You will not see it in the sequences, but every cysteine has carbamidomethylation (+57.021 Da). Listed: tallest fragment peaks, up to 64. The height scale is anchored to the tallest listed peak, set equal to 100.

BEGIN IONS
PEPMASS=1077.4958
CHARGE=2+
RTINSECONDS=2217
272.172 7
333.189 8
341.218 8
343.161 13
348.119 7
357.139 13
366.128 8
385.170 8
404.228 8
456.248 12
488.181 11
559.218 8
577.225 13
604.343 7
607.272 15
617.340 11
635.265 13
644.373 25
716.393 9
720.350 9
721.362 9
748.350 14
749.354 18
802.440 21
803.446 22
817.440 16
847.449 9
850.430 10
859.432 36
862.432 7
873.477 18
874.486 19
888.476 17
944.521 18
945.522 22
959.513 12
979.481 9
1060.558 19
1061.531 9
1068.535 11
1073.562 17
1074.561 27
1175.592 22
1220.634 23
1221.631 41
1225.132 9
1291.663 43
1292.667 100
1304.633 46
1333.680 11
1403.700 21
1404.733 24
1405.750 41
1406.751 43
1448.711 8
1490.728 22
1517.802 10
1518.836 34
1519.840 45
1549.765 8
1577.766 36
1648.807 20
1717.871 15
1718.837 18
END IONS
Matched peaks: 357.14 [b4-H2O], 488.18 [b5-H2O], 559.22 [b6-H2O], 577.23 [b6], 716.39 [y6], 817.44 [y7], 888.48 [y8], 959.51 [y9], 1060.56 [y10], 1175.59 [y11], 1304.63 [y12], 1403.70 [y13], 1490.73 [y14], 1577.77 [y15], 1648.81 [y16]
Candidates, best first:
* DATSMASSVEDTAATVEELAR, 0.99
Molecular formula: C86H144N24O38S | Calculated mass: 2152.9794 Da | Precursor mass error: -1.1 ppm | Matched intensity: 23% | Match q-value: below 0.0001 | Protein: Methyl-accepting chemotaxis protein (MXAN_6962, Q1CWZ6) | Position in protein: 199-219 | Species: Myxococcus xanthus | Order not fixed by the main ion series: D1-M5, V16-R21
Likely co-fragmented peptide: YEDGGILIAFEAAGTPTTGLR [z=2] - 635.27 [b6], 644.37 [y6], 748.35 [b7], 802.44 [y8], 873.48 [y9], 944.52 [y10], 1073.56 [y11], 1291.66 [y13]

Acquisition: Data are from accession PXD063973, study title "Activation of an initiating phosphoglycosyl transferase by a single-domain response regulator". Sample organism: Myxococcus xanthus DK 1622. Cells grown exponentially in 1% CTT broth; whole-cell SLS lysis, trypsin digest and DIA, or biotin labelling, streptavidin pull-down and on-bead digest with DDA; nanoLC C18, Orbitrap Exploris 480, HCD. Protease for the digest: trypsin. Which instrument and fragmentation? Orbitrap Exploris 480 and HCD.